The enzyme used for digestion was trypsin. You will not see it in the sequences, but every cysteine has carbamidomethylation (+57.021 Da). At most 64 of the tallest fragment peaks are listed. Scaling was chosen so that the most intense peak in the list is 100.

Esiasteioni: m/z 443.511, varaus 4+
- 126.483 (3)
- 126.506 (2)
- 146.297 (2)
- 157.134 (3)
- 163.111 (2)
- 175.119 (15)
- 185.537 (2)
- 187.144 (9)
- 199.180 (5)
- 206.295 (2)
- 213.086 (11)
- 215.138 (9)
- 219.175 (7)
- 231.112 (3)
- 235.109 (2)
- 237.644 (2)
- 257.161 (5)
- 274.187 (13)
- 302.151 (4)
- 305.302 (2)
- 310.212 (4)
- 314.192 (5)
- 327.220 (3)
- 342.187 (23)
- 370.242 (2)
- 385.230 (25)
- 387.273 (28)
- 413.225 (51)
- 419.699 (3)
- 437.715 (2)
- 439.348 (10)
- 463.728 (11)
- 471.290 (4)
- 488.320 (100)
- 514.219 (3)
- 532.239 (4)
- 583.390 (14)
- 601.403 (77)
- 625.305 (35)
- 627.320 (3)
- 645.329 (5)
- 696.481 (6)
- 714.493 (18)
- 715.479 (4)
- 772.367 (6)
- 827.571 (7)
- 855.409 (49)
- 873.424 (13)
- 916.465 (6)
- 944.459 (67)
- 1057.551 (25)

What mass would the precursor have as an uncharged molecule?
Computed: 1770.015 Da. Method: (m/z − 1.00728) × 4.

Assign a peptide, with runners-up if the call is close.
RGQAPDFTALILTLVR [0.99]

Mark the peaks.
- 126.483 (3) [unassigned]
- 126.506 (2) [unassigned]
- 146.297 (2) [unassigned]
- 157.134 (3) [unassigned]
- 163.111 (2) [unassigned]
- 175.119 (15) [y1]
- 185.537 (2) [unassigned]
- 187.144 (9) [int LT-CO]
- 199.180 (5) [unassigned]
- 206.295 (2) [unassigned]
- 213.086 (11) [int PD]
- 215.138 (9) [int LT]
- 219.175 (7) [unassigned]
- 231.112 (3) [unassigned]
- 235.109 (2) [unassigned]
- 237.644 (2) [unassigned]
- 257.161 (5) [y2-NH3]
- 274.187 (13) [y2]
- 302.151 (4) [unassigned]
- 305.302 (2) [unassigned]
- 310.212 (4) [unassigned]
- 314.192 (5) [a3]
- 327.220 (3) [unassigned]
- 342.187 (23) [b3]
- 370.242 (2) [y3-NH3]
- 385.230 (25) [a4]
- 387.273 (28) [y3]
- 413.225 (51) [b4]
- 419.699 (3) [unassigned]
- 437.715 (2) [unassigned]
- 439.348 (10) [unassigned]
- 463.728 (11) [b9-H2O++]
- 471.290 (4) [y4-NH3]
- 488.320 (100) [y4]
- 514.219 (3) [unassigned]
- 532.239 (4) [int PDFTA]
- 583.390 (14) [y5-H2O]
- 601.403 (77) [y5]
- 625.305 (35) [b6]
- 627.320 (3) [unassigned]
- 645.329 (5) [int PDFTAL]
- 696.481 (6) [y6-H2O]
- 714.493 (18) [y6]
- 715.479 (4) [unassigned]
- 772.367 (6) [b7]
- 827.571 (7) [y7]
- 855.409 (49) [b8-H2O]
- 873.424 (13) [b8]
- 916.465 (6) [a9]
- 944.459 (67) [b9]
- 1057.551 (25) [b10]

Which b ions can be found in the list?
b3, b4, b6, b7, b8, b9 and b10.

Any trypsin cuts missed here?
1, namely after R1.